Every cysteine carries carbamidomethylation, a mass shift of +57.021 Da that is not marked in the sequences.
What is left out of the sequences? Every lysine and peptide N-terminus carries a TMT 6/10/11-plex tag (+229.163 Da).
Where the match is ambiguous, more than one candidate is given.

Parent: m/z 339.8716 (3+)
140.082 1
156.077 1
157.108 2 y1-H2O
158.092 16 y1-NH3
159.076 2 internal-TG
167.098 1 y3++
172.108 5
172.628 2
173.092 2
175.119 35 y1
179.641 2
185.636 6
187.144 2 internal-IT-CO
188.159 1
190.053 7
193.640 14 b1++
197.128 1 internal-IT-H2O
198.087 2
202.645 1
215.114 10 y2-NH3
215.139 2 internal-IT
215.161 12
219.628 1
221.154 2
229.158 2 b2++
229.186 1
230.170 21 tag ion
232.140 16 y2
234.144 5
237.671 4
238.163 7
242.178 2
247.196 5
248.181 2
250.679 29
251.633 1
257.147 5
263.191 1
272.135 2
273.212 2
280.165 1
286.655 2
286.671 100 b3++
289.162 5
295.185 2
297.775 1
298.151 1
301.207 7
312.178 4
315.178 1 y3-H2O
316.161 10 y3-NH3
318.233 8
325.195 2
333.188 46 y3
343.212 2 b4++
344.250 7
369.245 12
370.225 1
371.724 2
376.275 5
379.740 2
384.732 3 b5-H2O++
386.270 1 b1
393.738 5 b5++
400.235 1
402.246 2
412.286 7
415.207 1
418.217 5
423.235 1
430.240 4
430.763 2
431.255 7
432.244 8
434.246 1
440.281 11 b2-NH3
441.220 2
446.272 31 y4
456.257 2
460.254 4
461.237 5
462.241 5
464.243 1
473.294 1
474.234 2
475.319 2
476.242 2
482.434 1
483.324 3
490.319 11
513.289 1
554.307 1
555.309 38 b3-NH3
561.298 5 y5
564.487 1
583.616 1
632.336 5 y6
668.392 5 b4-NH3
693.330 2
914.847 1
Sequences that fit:
1. RADITGR, secure, 99%
Chemical formula: C39[13C]4H77N14[15N]O13 | Theoretical neutral mass: 1016.5930 Da | Explained intensity: 59% | Bonds covered: 6 of 6 | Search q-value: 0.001 | Protein: Anterior gradient protein 2 homolog (AGR2, O95994) | Species: Homo sapiens | Peptide ends: one end was not made by the enzyme

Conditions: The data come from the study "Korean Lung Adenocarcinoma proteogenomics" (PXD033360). The sample is from Homo sapiens. Peptides were produced with trypsin as the protease. Measured on Q Exactive (HCD).